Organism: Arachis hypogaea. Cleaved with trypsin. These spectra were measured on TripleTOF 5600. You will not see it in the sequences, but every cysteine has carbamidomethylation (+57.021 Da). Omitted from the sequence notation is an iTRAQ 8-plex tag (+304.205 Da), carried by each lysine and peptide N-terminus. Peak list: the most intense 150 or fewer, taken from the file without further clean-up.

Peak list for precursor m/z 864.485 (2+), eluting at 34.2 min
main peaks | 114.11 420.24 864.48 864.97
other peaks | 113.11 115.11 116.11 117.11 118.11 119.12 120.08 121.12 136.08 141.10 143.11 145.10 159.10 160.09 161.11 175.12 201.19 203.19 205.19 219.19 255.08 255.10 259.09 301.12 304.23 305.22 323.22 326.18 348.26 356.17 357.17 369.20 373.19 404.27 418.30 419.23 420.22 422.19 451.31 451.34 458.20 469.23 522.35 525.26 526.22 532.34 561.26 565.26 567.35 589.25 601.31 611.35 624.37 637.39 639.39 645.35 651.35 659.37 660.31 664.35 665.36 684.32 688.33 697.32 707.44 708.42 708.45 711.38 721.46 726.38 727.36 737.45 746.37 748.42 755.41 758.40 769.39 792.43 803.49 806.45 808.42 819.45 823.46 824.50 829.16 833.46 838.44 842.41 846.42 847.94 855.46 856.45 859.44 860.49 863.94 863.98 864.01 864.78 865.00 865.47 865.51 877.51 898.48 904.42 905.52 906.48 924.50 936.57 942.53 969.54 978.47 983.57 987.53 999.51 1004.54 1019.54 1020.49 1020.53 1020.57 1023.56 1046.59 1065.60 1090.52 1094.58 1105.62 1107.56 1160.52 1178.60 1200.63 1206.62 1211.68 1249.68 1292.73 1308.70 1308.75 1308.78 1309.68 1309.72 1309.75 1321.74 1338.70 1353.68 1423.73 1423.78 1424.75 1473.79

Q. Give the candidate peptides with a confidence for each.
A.
1. DPFQLDWAK (99%)

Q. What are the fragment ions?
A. 864.48 = p++ | 420.24 = b1+ | 114.11 = reporter ion | 117.11 = reporter ion | 451.31 = y1+ | 121.12 = reporter ion | 708.42 = y3+ | 116.11 = reporter ion | 113.11 = reporter ion | 823.46 = y4+ | 1020.53 = b6+ | 522.35 = y2+ | 792.43 = b4+ | 119.12 = reporter ion | 118.11 = reporter ion | 115.11 = reporter ion | 373.19 = internal-PFQ | 806.45 = y4-NH3+ | 1046.59 = y6-H2O+ | 855.46 = p-H2O++ | 1206.62 = b7+ | 1308.75 = y8+ | 905.52 = b5+ | 664.35 = b3+ | 1211.68 = y7+ | 877.51 = a5+

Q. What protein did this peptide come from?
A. Protein argonaute (Ahy_A04g021608, A0A445DKV8), residues 295 to 303; it is shared, with other genes numbering 1.

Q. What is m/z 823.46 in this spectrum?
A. The m/z 823.46 peak is y4+, meaning the last 4 residues (DWAK), charge 1+.